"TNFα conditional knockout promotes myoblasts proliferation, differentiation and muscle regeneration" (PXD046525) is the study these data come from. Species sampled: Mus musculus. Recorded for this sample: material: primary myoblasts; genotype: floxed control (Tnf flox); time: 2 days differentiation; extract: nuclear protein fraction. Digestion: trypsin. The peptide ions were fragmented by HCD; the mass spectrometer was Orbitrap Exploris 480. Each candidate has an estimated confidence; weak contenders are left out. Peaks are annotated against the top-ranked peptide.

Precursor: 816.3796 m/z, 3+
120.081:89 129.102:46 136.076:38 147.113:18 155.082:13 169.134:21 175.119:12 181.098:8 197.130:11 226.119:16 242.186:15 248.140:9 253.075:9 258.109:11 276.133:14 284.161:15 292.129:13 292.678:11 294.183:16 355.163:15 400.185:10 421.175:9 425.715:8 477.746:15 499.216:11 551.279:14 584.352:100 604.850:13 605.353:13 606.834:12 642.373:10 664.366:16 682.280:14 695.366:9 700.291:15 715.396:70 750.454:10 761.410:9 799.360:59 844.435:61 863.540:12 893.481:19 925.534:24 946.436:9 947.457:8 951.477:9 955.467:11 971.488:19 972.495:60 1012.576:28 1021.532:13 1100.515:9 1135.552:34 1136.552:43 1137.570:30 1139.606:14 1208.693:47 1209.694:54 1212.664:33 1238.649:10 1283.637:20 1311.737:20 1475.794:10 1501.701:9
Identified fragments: 147.113 y1 +K; 294.183 y2 +F; 551.279 y4 +QE; 664.366 y5 +I; 893.481 y7 +TQ; 1021.532 y8 +Q; 1136.552 y9 +D; 1283.637 y10 +F; 1501.701 y12 +SM; 155.082 b2 +(+26)-AG; 226.119 b3 +A; 355.163 b4 +E; 499.216 b6 +GS; 700.291 b8 +SN; 799.360 b9 +V; 946.436 b10 +F; 129.102 y1-H2O; 682.280 b8-H2O; 258.109 internal GAE; 120.081 F immonium
Best hit: (+26)-AGAEGSSNVFSMFDQTQIQEFK [fairly confident]
Calculated monoisotopic mass: 2446.1111 Da | Share of listed intensity explained: 33% | Cleavages seen: 15 of 21 | Protein match: Myosin regulatory light chain 11 (Myl11, P97457) | Measured neutral mass: 2446.117 Da | Order not shown by the fragments: A1-G2, G5-S6, S7-N8, S11-M12, T16-Q17, Q19-E20